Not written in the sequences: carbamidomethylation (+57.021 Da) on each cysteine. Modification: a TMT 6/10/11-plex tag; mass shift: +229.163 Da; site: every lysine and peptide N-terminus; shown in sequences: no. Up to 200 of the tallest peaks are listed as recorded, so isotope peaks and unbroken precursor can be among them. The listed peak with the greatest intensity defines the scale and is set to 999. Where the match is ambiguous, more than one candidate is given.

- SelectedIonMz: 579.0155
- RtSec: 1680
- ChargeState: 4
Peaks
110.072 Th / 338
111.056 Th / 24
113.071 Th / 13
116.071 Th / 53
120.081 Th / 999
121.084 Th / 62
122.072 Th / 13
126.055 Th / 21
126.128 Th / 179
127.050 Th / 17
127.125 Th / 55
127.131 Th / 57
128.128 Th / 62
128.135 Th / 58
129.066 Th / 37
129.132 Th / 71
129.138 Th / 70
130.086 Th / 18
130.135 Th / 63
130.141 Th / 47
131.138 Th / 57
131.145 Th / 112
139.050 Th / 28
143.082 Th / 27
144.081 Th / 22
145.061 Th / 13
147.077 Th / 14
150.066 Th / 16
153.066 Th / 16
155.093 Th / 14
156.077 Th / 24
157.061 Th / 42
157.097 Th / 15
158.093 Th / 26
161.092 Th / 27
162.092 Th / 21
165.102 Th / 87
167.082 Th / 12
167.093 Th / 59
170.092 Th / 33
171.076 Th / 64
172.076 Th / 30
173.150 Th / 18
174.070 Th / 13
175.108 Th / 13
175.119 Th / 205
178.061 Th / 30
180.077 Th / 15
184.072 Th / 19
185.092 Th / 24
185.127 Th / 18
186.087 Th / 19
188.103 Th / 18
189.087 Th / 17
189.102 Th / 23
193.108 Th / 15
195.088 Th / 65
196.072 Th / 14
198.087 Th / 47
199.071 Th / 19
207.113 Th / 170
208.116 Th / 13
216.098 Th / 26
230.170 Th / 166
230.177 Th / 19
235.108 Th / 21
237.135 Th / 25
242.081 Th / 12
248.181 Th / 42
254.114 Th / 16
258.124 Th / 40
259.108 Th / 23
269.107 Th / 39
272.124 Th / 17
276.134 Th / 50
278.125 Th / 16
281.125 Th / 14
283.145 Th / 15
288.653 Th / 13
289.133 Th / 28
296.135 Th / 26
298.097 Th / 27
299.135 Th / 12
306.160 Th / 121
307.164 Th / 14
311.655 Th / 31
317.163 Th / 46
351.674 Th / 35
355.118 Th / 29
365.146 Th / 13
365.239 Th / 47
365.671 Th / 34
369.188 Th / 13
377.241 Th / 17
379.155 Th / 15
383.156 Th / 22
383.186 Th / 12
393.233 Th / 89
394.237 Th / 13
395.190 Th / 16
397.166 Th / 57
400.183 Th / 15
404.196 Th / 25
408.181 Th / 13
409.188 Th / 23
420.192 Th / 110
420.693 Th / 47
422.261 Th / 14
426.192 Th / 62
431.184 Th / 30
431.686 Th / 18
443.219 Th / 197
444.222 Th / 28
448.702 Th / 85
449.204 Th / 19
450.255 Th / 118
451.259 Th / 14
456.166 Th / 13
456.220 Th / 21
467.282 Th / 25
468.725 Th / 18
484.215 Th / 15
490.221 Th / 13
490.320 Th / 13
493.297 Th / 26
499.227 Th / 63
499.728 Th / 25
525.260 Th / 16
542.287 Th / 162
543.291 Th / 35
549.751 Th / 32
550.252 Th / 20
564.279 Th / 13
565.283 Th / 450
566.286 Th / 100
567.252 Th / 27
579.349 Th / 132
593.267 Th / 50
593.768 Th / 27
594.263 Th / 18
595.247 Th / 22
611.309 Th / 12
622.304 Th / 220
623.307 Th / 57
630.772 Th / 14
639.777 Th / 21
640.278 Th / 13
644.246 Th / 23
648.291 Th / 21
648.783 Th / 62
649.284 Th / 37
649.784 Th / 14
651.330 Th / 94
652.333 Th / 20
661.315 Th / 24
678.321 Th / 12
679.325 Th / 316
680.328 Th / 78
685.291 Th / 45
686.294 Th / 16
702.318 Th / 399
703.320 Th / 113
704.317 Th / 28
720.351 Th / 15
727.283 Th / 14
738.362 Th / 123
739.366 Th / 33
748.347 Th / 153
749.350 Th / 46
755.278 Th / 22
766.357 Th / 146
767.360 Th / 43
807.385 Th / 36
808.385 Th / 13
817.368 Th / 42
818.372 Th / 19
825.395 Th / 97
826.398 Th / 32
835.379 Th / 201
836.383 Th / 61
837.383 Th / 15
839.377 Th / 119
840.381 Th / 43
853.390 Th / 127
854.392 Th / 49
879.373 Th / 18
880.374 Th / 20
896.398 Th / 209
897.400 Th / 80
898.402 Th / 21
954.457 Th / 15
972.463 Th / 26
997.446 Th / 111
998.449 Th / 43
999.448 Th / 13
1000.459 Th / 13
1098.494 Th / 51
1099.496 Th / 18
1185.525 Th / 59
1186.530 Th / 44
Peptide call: YGDGGSSFQSTTGHCVHMR
ID confidence: 0.99
Theoretical neutral mass: 2312.0265 Da
Matched intensity: 81%
Bonds covered: 18 of 18
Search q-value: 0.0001
Source protein: Heterogeneous nuclear ribonucleoprotein H2 (HNRNPH2, P55795)
Protein positions: 276-294
Organism: Homo sapiens
Identified fragments: 110.072: imm(H), 120.081: imm(F), 121.084: imm(F) isotope, 126.128: reporter ion, 127.050: int GS-H2O, 127.125: reporter ion, 127.131: reporter ion, 128.128: reporter ion, 128.135: reporter ion, 129.132: reporter ion, 129.138: reporter ion, 130.135: reporter ion, 130.141: reporter ion, 131.138: reporter ion, 131.145: reporter ion, 145.061: int GS, 158.093: y1-NH3, 161.092: int ST-CO, 167.093: int GH-CO, 171.076: int ST-H2O, 175.119: y1, 188.103: int QS-CO, 189.087: int ST, 195.088: int GH, 198.087: int QS-H2O, 207.113: int SF-CO, 208.116: int SF-CO isotope, 216.098: int QS, 230.170: intact tag, 235.108: int SF, 237.135: int VH, 269.107: int HM, 276.134: int FQ, 278.125: int TGH-H2O, 289.133: y2-NH3, 296.135: int TGH, 298.097: int HC, 306.160: y2, 307.164: y2 isotope, 355.118: int GHC, 365.239: a1, 393.233: b1, 394.237: b1 isotope, 397.166: int HCV, 420.192: y6^2+, 420.693: y6^2+ isotope, 422.261: a2, 426.192: y3-NH3, 443.219: y3, 444.222: y3 isotope, 448.702: y7^2+, 449.204: y7^2+ isotope, 450.255: b2, 451.259: b2 isotope, 456.166: int TGHC, 490.221: y8-H2O^2+, 499.227: y8^2+, 499.728: y8^2+ isotope, 525.260: y4-NH3, 542.287: y4, 543.291: y4 isotope, 549.751: y9^2+, 550.252: y9^2+ isotope, 565.283: b3, 566.286: b3 isotope, 593.267: y10^2+, 593.768: y10^2+ isotope, 622.304: b4, 623.307: b4 isotope, 648.291: y11-H2O^2+, 648.783: y11-NH3^2+, 649.284: y11-NH3^2+ isotope, 649.784: y11-NH3^2+ 2nd isotope, 651.330: a5, 652.333: a5 isotope, 661.315: b5-H2O, 679.325: b5, 680.328: b5 isotope, 685.291: y5-NH3, 686.294: y5-NH3 isotope, 702.318: y5, 703.320: y5 isotope, 704.317: y5 2nd isotope, 738.362: a6, 739.366: a6 isotope, 748.347: b6-H2O, 749.350: b6-H2O isotope, 766.357: b6, 767.360: b6 isotope, 825.395: a7, 826.398: a7 isotope, 835.379: b7-H2O, 836.383: b7-H2O isotope, 837.383: b7-H2O 2nd isotope, 839.377: y6, 840.381: y6 isotope, 853.390: b7, 854.392: b7 isotope, 879.373: y7-NH3, 896.398: y7, 897.400: y7 isotope, 898.402: y7 2nd isotope, 972.463: a8, 997.446: y8, 998.449: y8 isotope, 999.448: y8 2nd isotope, 1000.459: b8, 1098.494: y9, 1099.496: y9 isotope, 1185.525: y10, 1186.530: y10 isotope

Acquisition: The sample under study is from Homo sapiens. Proteolytic enzyme: trypsin. Run on Q Exactive HF, fragmented with HCD.